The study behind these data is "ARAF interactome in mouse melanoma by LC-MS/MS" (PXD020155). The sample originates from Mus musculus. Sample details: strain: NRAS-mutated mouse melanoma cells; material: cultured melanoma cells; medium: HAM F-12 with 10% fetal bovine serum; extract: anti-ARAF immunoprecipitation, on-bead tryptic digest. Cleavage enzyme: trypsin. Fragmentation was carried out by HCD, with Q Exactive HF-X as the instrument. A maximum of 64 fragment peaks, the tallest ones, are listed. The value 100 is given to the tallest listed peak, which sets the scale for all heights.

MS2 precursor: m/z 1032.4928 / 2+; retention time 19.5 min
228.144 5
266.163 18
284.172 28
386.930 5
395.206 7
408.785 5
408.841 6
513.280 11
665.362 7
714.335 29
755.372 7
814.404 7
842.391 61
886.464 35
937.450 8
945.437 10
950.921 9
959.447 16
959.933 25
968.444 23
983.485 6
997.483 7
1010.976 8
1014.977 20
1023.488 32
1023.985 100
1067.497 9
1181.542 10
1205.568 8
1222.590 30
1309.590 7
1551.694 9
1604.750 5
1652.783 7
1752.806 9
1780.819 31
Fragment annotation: y2 +HK 284.17, y4 +TQ 513.28, y6 +NQ 755.37, y8 +NQ 997.48, y10 +PQ 1222.59, b2 +AR 228.14, b6 714.34, b7 +Q 842.39, b9 +PQ 1067.50, b10 +N 1181.54, b11 +Q 1309.59, b13 +NQ 1551.69, b14 +T 1652.78, b15 +Q 1780.82, b16^2 +H 959.45, y2-18 266.16, y3-17 395.21, y10-17 1205.57, b16-17^2 950.92, p-18^2 1023.49, p-17^2 1023.99
Sequence: ARGNWEQPQNQNQTQHK
Reliability: near certain, 99%
Modified residues: none | Molecular formula: C85H130N32O29 | Calculated mass: 2062.9681 Da | Error: +1.4 ppm | Bonds covered: 10 of 16 | Precursor neutral mass: 2062.971 Da | Order taken from the database: A1-R2, G3-E6, P8-Q9, N12-Q13